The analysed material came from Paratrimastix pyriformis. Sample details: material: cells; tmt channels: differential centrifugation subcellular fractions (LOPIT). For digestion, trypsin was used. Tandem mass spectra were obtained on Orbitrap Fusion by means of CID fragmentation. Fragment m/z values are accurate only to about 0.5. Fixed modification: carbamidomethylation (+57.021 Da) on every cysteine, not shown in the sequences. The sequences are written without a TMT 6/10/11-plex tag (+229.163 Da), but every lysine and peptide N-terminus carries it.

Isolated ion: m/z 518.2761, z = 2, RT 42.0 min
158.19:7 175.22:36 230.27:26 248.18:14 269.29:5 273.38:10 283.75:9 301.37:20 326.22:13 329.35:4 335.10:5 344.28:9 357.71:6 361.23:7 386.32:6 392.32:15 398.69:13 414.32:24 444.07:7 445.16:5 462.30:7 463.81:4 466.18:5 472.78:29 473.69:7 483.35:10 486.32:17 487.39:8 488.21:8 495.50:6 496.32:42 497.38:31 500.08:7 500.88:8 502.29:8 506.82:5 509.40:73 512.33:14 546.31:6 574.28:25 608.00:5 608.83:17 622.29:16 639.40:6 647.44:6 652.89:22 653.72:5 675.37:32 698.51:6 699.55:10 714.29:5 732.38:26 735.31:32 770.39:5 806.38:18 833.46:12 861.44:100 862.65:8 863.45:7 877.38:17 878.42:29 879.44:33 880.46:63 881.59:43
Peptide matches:
  ALCTGER	0.99
Modified residues: only the fixed ones
Formula: C39[13C]4H75N12[15N]O14S
Precursor error: -0.5 ppm
Explained intensity: 39%
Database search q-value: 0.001
Protein match: peptidylprolyl isomerase (PAPYR_11920, A0ABQ8U2W1)
Position in protein: 62-68
Species: Paratrimastix pyriformis
Precursor neutral mass: 1034.538 Da
Order not shown by the fragments: none
Peak annotations: 158.19 [y1-17] | 175.22 [y1] | 361.23 [y3] | 386.32 [a2] | 414.32 [b2] | 462.30 [y4] | 509.40 [parent-18^2] | 546.31 [a3] | 574.28 [b3] | 622.29 [y5] | 647.44 [a4] | 675.37 [b4] | 714.29 [b5-18] | 732.38 [b5] | 735.31 [y6] | 833.46 [a6] | 861.44 [b6]